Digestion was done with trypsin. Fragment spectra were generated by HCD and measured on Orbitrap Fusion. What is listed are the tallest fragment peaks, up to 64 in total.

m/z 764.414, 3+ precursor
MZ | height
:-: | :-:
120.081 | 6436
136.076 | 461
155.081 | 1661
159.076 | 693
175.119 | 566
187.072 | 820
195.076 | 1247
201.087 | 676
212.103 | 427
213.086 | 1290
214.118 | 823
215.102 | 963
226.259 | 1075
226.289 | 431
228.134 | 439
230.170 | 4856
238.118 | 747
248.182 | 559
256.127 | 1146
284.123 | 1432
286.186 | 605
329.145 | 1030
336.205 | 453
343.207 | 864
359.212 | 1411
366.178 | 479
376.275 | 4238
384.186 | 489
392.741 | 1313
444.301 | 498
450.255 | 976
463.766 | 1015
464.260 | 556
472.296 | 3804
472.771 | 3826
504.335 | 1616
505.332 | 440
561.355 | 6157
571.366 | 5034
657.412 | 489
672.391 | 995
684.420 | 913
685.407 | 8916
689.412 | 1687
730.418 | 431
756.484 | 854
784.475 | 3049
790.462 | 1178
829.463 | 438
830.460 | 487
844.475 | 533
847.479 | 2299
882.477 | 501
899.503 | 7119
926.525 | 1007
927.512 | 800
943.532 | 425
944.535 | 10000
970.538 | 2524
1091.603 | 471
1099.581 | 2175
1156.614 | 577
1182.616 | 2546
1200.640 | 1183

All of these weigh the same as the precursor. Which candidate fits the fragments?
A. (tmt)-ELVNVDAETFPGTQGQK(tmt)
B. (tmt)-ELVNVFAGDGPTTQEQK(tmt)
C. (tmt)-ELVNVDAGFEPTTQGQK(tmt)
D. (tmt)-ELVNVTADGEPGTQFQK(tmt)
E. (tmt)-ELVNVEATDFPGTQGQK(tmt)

A, which is (tmt)-ELVNVDAETFPGTQGQK(tmt).

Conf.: secure
Ion assignments: 376.275 y1, 504.335 y2, 561.355 y3, 689.412 y4, 790.462 y5, 847.479 y6, 944.535 y7, 472.771 y7++, 1091.603 y8, 359.212 b1, 472.296 b2, 571.366 b3, 685.407 b4, 784.475 b5, 899.503 b6, 970.538 b7, 1099.581 b8, 1200.640 b9, 672.391 y4-NH3, 830.460 y6-NH3, 926.525 y7-H2O, 927.512 y7-NH3, 463.766 y7-H2O++, 464.260 y7-NH3++, 882.477 b6-NH3, 1182.616 b9-H2O, 444.301 a2, 657.412 a4, 756.484 a5, 155.081 int PG, 159.076 int GT, 187.072 int DA, 201.087 int AE, 214.118 int VN, 215.102 int VD, 238.118 int PGT-H2O, 256.127 int PGT, 329.145 int NVD, 384.186 int PGTQ, 120.081 imm(F), 230.170 tag ion